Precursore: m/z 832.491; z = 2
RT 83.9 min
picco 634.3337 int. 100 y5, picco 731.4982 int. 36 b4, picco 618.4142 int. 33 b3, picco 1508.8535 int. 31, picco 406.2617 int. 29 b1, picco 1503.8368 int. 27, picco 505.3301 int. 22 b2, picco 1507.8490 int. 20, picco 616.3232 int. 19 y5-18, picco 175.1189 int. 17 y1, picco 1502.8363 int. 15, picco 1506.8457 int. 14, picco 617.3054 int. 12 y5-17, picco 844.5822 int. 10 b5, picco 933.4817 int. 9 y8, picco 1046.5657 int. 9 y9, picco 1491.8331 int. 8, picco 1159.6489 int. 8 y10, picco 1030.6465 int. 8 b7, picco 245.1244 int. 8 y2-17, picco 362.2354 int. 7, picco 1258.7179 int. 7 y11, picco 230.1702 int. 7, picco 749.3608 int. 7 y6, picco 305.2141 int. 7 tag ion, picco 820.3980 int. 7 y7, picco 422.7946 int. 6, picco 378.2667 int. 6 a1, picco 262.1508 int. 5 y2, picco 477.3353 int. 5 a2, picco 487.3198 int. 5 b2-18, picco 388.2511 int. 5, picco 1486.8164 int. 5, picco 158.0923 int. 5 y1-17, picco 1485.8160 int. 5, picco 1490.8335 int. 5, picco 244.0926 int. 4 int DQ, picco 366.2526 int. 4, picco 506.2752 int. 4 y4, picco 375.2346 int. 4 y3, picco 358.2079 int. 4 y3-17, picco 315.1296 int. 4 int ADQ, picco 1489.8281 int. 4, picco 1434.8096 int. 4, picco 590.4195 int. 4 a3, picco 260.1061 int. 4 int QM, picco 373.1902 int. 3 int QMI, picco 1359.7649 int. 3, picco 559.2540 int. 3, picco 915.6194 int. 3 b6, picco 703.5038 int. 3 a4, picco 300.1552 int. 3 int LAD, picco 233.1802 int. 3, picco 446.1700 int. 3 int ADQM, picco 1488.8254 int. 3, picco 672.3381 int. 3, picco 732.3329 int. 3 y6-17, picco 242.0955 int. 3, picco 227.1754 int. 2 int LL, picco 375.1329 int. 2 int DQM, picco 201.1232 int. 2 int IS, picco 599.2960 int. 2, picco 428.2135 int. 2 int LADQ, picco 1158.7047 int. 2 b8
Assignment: [TMTpro]-TVLLLADQMISR
Confidence: near certain
Formula: C67[13C]7H131N17[15N]2O21S | Theoretical neutral mass: 1662.9663 Da | Matched intensity: 70% | Bonds covered: 11 of 11 | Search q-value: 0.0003 | Observed mass: 1662.967 Da | Stretches of unproven order: none

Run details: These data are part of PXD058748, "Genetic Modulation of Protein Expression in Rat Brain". Source organism: Rattus norvegicus. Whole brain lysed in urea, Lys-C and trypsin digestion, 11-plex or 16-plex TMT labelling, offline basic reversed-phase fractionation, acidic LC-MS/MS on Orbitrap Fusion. Conditions of this sample: material: whole brain. Cleaved with trypsin. Instrument: Orbitrap Fusion, HCD.